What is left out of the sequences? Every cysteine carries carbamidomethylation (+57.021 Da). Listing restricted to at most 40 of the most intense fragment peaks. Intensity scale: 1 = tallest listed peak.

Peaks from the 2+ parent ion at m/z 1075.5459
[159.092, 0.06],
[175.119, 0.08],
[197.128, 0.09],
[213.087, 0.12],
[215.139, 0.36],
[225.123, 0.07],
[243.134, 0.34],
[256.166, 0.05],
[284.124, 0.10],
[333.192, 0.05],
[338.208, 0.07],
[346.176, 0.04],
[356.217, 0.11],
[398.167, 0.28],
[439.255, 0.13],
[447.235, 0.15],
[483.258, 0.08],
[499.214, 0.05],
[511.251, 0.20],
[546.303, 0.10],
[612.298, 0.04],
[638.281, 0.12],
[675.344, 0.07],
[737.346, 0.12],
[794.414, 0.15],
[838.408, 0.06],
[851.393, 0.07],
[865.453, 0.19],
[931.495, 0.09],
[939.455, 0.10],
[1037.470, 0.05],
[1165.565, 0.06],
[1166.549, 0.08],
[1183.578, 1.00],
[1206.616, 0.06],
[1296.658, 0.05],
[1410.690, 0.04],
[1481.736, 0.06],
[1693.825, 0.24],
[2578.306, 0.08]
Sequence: ELLTPDANIPFTYEVNWK
ID confidence: high, 99%
Mods: none
Calculated mass: 2149.0732 Da
Error: +1.9 ppm
Explained intensity: 79%
Backbone bonds with an ion: 13 of 17
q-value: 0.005
Residues whose order the peaks leave open: E1-L2, P5-D6, P10-F11, W17-K18
Identified fragments:
[159.092, 0.06] "imm. W",
[175.119, 0.08] "none",
[197.128, 0.09] "none",
[213.087, 0.12] "internal-PD",
[215.139, 0.36] "a2",
[225.123, 0.07] "b2-H2O",
[243.134, 0.34] "b2",
[256.166, 0.05] "none",
[284.124, 0.10] "internal-PDA",
[333.192, 0.05] "y2",
[338.208, 0.07] "b3-H2O",
[346.176, 0.04] "internal-PFT",
[356.217, 0.11] "b3",
[398.167, 0.28] "internal-PDAN",
[439.255, 0.13] "b4-H2O",
[447.235, 0.15] "y3",
[483.258, 0.08] "none",
[499.214, 0.05] "none",
[511.251, 0.20] "internal-PDANI",
[546.303, 0.10] "y4",
[612.298, 0.04] "none",
[638.281, 0.12] "internal-PFTYE",
[675.344, 0.07] "y5",
[737.346, 0.12] "internal-PFTYEV",
[794.414, 0.15] "none",
[838.408, 0.06] "y6",
[851.393, 0.07] "none",
[865.453, 0.19] "none",
[931.495, 0.09] "none",
[939.455, 0.10] "y7",
[1037.470, 0.05] "none",
[1165.565, 0.06] "y9-H2O",
[1166.549, 0.08] "y9-NH3",
[1183.578, 1.00] "y9",
[1206.616, 0.06] "none",
[1296.658, 0.05] "y10",
[1410.690, 0.04] "y11",
[1481.736, 0.06] "y12",
[1693.825, 0.24] "y14",
[2578.306, 0.08] "none"

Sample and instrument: Taxon: Spodoptera frugiperda. Conditions of this sample: extract: in-gel tryptic digest. Proteins were subjected to digestion with trypsin. Which instrument? Q Exactive HF. The peak lists were processed by MaxQuant, which moves fragments of known charge to their 1+ m/z.